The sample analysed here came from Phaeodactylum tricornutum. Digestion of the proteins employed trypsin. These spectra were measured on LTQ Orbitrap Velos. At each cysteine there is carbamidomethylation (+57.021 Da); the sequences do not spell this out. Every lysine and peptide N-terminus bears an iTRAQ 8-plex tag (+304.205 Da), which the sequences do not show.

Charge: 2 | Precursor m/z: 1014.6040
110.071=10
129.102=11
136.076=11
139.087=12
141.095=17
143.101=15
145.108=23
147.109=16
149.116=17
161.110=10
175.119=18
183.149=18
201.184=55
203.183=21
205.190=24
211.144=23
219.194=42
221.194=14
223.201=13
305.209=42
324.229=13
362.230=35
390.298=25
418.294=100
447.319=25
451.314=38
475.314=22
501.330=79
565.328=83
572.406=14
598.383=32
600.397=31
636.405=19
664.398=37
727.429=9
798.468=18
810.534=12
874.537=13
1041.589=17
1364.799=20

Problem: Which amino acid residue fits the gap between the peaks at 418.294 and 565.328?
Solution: The distance between the peaks is 147.034, which fits the residue mass of methionine (M) with oxidation, 147.035.

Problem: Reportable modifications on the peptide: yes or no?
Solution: Yes, modified as follows: oxidation on M2.

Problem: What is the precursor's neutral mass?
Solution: Computed: 2027.193 Da. Method: (m/z − 1.00728) × 2.

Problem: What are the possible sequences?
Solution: IM(+15.99)VPLIGSVAEFK (0.99)

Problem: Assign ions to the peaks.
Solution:
418.29 → b1
565.33 → b2
501.33 → b2-CH4SO
305.21 → intact tag
451.31 → y1
664.40 → b3
598.38 → y2
600.40 → b3-CH4SO
390.30 → a1
1364.80 → y10
636.41 → a3
798.47 → y4
1041.59 → y7
874.54 → b5
324.23 → PLI internal
810.53 → b5-CH4SO
727.43 → y3

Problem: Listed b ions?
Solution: b1, b2, b3 and b5.

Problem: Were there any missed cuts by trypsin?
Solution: No.